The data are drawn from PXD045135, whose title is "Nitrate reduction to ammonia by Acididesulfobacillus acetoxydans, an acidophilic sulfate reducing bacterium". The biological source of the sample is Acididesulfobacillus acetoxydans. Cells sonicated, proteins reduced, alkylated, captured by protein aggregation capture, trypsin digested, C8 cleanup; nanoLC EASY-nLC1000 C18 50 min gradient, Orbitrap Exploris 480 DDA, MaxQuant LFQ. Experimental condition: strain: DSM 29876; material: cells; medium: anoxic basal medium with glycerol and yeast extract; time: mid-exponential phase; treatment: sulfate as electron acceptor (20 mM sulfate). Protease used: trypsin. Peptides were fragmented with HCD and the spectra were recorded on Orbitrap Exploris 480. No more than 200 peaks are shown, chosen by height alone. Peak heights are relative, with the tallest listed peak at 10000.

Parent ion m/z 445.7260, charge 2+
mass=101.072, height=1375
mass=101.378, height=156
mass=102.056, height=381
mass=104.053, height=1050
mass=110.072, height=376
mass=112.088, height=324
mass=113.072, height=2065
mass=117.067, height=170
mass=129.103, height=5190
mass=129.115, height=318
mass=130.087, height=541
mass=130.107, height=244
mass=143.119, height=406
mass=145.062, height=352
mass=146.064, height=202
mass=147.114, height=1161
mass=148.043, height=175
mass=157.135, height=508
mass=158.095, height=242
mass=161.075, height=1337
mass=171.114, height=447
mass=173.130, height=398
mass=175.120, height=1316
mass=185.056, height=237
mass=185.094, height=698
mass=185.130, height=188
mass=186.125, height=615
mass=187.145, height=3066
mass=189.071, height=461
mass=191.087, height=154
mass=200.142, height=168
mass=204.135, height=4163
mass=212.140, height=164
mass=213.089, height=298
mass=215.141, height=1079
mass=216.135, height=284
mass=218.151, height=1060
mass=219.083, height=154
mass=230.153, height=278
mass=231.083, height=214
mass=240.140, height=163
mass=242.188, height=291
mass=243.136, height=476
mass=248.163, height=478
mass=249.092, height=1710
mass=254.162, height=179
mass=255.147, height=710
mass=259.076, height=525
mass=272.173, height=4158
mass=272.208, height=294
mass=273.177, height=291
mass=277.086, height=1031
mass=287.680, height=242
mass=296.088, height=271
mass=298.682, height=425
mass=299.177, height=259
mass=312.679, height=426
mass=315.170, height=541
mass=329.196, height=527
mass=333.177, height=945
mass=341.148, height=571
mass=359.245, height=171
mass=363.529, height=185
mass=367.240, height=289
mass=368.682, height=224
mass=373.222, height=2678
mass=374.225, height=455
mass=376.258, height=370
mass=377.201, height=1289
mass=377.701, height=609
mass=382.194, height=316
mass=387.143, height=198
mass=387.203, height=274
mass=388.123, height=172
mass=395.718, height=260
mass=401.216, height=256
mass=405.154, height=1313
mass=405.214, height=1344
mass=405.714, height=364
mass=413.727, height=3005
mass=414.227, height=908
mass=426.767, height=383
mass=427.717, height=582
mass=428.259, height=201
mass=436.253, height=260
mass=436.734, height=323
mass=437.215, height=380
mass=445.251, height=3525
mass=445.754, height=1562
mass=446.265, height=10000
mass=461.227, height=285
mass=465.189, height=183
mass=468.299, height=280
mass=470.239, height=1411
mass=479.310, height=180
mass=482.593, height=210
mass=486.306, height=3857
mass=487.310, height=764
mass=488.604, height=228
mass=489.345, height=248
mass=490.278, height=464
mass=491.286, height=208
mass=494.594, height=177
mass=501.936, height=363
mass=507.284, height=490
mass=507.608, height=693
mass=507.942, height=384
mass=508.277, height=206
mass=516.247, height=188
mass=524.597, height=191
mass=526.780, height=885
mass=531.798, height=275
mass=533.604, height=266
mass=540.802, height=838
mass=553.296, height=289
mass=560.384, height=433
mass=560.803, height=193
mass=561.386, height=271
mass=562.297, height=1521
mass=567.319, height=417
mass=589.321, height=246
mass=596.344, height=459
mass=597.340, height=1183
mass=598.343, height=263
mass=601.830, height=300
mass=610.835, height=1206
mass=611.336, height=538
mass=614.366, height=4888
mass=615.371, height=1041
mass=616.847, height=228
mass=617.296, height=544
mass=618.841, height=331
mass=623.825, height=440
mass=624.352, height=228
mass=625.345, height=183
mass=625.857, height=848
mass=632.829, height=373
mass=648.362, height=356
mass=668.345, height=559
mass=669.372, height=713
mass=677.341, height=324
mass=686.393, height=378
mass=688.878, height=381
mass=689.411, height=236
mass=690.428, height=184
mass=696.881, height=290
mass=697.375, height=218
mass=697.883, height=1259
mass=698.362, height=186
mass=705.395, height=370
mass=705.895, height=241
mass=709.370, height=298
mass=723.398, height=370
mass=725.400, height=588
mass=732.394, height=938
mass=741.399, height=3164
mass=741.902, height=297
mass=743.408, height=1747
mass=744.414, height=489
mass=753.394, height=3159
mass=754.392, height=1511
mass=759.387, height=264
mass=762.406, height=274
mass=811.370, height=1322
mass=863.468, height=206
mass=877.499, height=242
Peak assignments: 175.120 -> y1 +R, 272.173 -> y2 +P, 373.222 -> y3 +T, 486.306 -> y4 +L, 614.366 -> y5 +Q, 743.408 -> y6 +E, 277.086 -> b2 +M[Oxidation]E, 158.095 -> y1-NH3, 254.162 -> y2-H2O, 255.147 -> y2-NH3, 468.299 -> y4-H2O, 597.340 -> y5-NH3, 298.682 -> y5-H2O++, 299.177 -> y5-NH3++, 725.400 -> y6-H2O, 213.089 -> b2-CH4SO, 259.076 -> b2-H2O, 341.148 -> b3-CH4SO, 388.123 -> b3-NH3, 249.092 -> a2, 413.727 -> p-CH4SO++, 437.215 -> p-NH3++, 101.072 -> imm(Q), 102.056 -> imm(E), 104.053 -> imm(M), 112.088 -> imm(R-NH3), 129.115 -> imm(R), 273.177 -> y2 isotope, 374.225 -> y3 isotope, 414.227 -> p-CH4SO++ isotope, 487.310 -> y4 isotope, 598.343 -> y5-NH3 isotope, 615.371 -> y5 isotope, 744.414 -> y6 isotope
Candidates:
1) M[Oxidation]EQLTPR [near certain]
PTMs: oxidation on M1; Molecular formula: C36H63N11O13S; Precursor mass error: +5.3 ppm; Bond coverage: 6 of 6; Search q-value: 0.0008; Source protein: ATP-dependent protease ATPase subunit HslU (hslU, A0A8S0XZS8); Residues the ladder does not order: none
Probable co-eluting peptide: TLALKGHTDEPR (3+), giving 215.141 -> b2, 401.216 -> y3, 516.247 -> y4, 617.296 -> y5, 811.370 -> y7